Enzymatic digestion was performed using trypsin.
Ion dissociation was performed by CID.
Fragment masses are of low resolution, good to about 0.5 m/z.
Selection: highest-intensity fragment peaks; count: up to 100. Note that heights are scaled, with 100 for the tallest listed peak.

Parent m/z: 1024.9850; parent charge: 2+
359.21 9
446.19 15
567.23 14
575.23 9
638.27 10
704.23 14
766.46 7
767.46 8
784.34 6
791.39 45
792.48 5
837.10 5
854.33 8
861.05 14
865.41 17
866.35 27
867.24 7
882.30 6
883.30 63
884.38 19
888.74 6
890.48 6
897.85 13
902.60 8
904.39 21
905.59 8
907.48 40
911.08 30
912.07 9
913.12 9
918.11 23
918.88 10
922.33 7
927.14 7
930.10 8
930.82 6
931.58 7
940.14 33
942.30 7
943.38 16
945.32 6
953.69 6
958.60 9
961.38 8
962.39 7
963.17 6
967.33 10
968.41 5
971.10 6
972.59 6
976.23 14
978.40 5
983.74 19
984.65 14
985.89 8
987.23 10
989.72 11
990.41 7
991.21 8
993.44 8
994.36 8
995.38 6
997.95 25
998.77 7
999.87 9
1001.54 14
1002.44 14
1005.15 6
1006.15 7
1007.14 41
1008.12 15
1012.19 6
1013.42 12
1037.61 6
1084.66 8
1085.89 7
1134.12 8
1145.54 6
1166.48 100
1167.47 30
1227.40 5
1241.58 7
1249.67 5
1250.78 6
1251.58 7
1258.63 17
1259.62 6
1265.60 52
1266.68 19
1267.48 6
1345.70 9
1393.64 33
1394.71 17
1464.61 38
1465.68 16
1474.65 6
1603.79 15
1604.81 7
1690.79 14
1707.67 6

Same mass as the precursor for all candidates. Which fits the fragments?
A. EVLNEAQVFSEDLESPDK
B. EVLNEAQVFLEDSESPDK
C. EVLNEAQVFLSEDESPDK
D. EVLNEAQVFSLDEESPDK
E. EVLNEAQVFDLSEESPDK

Select E (EVLNEAQVFDLSEESPDK).

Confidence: 0.99
Peak labels: y3 = 359.21, y4 = 446.19, y5 = 575.23, y6 = 704.23, y7 = 791.39, y8 = 904.39, y10 = 1166.48, y11 = 1265.60, y12 = 1393.64, y13 = 1464.61, y15 = 1707.67, y15++ = 854.33, y16++ = 911.08, b7 = 784.34, b8 = 883.30, b10 = 1145.54, b11 = 1258.63, b12 = 1345.70, b13 = 1474.65, b14 = 1603.79, b15 = 1690.79, y9-NH3 = 1002.44, b5-H2O = 567.23, b6-H2O = 638.27, b7-H2O = 766.46, b7-NH3 = 767.46, b8-H2O = 865.41, b8-NH3 = 866.35, b9-NH3 = 1013.42, b11-NH3 = 1241.58, y7 isotope = 792.48, b8-NH3 isotope = 867.24, b8 isotope = 884.38, y10 isotope = 1167.47, b11 isotope = 1259.62, y11 isotope = 1266.68, y12 isotope = 1394.71, y13 isotope = 1465.68, b14 isotope = 1604.81